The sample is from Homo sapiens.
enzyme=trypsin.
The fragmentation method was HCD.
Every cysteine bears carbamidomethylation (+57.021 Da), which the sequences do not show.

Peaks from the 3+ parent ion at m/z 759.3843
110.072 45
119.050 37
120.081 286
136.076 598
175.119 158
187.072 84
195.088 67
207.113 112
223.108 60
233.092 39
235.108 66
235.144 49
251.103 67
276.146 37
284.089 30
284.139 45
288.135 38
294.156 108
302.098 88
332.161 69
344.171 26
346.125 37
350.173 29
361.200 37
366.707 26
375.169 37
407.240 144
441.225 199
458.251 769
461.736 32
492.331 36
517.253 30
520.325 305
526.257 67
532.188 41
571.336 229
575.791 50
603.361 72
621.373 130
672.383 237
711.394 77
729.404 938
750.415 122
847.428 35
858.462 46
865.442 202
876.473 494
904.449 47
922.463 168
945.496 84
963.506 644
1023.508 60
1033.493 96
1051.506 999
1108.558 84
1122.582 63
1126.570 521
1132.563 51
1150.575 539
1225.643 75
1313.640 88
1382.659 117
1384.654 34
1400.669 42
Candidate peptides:
  HGVLLTEDGEVYSFGTLPWR 99%
Modifications: none
Calculated mass: 2275.1273 Da
Explained intensity: 98%
Cleavages seen: 18 of 19
Organism: Homo sapiens
Neutral mass: 2275.131 Da
Fragment matches: 1051.506 is b10, 729.404 is y6, 458.251 is y3, 963.506 is y8, 136.076 is immonium Y, 1150.575 is b11, 1126.570 is y9, 876.473 is y7, 520.325 is b5, 120.081 is immonium F, 672.383 is y5, 571.336 is y4, 865.442 is b8, 441.225 is y3-NH3, 922.463 is b9, 175.119 is y1, 407.240 is b4, 621.373 is b6, 750.415 is b7, 1382.659 is b13-H2O, 207.113 is internal-SF-CO, 294.156 is b3, 1033.493 is b10-H2O, 1313.640 is b12, 302.098 is internal-EDG, 187.072 is internal-GE, 1108.558 is y9-H2O, 945.496 is y8-H2O, 711.394 is y6-H2O, 1225.643 is y10, 603.361 is b6-H2O, 332.161 is internal-VYS-H2O, 251.103 is internal-YS, 195.088 is b2, 526.257 is b10++, 235.108 is internal-SF, 1122.582 is a11, 223.108 is internal-YS-CO, 1023.508 is a10, 1132.563 is b11-H2O, 575.791 is b11++, 904.449 is b9-H2O, 858.462 is y7-H2O, 110.072 is immonium H, 284.139 is internal-PW, 1400.669 is b13, 233.092 is internal-YS-H2O, 361.200 is y2, 276.146 is b3-H2O, 346.125 is internal-TED, 492.331 is a5, 847.428 is b8-H2O, 461.736 is b9++, 284.089 is internal-EDG-H2O, 517.253 is b10-H2O++, 350.173 is internal-VYS, 344.171 is y2-NH3, 366.707 is b7-H2O++